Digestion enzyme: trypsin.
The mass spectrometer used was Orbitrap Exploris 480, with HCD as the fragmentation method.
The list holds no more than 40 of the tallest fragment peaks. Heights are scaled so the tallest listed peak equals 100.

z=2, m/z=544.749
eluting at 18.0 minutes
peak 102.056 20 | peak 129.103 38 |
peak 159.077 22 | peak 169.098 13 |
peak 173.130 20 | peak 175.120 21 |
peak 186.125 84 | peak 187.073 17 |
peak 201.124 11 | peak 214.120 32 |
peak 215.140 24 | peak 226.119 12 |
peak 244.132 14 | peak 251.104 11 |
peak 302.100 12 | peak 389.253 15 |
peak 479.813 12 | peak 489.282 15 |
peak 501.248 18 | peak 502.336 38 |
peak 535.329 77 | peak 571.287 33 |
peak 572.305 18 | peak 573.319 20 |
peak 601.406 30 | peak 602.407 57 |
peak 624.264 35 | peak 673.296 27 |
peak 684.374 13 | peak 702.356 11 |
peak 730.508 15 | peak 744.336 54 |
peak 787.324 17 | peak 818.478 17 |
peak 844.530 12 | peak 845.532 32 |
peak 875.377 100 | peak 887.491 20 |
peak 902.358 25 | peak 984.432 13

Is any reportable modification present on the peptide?
No, none to report.

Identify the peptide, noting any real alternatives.
NVMAGDYYR, 99%

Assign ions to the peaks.
y1: 175.120
y3: 501.248
y5: 673.296
y6: 744.336
y7: 875.377
b2: 214.120
a2: 186.125
Probably co-isolated: ELDKVILTR [z=2] - y3 389.253, y4 502.336, y5 601.406, y7 844.530